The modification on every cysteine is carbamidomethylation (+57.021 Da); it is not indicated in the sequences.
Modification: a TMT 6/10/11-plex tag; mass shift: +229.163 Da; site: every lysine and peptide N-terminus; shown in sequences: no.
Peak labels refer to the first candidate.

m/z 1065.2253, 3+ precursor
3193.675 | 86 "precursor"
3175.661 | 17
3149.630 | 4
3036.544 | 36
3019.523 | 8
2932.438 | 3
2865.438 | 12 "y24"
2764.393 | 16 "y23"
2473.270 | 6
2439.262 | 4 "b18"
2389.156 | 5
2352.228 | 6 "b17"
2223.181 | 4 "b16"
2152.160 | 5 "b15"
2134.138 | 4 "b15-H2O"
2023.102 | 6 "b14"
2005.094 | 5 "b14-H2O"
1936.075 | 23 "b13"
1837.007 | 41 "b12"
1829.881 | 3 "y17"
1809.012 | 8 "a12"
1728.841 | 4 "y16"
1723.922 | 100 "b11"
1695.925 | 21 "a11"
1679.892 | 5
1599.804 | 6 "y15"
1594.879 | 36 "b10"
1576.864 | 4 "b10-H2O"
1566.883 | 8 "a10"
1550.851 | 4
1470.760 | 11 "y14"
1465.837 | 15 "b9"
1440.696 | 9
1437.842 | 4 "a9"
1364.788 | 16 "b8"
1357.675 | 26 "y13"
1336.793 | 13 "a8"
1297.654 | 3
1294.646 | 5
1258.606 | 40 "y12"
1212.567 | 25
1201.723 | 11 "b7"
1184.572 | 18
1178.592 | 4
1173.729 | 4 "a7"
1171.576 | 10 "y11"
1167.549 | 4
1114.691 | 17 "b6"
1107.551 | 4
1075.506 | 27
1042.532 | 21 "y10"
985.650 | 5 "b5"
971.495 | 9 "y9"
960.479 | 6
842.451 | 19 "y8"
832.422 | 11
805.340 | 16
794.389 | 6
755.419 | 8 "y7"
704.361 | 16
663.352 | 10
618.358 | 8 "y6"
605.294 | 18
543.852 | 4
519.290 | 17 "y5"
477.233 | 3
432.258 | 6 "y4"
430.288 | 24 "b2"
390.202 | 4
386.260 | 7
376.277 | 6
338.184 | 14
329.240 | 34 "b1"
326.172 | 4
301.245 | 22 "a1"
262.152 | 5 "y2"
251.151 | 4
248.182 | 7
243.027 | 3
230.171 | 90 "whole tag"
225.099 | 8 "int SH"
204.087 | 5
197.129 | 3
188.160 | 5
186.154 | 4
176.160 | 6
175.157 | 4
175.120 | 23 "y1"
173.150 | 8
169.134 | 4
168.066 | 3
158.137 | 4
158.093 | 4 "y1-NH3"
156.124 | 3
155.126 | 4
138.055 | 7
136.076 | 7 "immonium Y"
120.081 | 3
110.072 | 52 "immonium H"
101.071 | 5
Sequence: VTPTKESYTEEIVSEAESHVSGISR - 99%
Formula: C132[13C]8H227N33[15N]2O49 | Monoisotopic mass: 3192.6556 Da | Cleavages seen: 21 of 24 | Measured neutral mass: 3192.654 Da | Order not shown by the fragments: P3-K5, G22-I23

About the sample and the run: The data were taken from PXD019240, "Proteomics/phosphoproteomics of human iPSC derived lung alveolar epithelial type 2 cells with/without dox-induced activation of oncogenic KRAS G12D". The sample comes from Homo sapiens. The sample: strain: iPSC line with NKX2-1 GFP and SFTPC tdTomato reporters; material: iPSC-derived alveolar epithelial type 2 cells; genotype: doxycycline-inducible KRAS G12D in AAVS1; extract: whole proteome; tmt mix: doxycycline vs vehicle. The proteins had been digested by trypsin. MS used: Q Exactive HF-X. Multiply charged fragments may be listed at their singly charged m/z, since the data were charge-deconvoluted.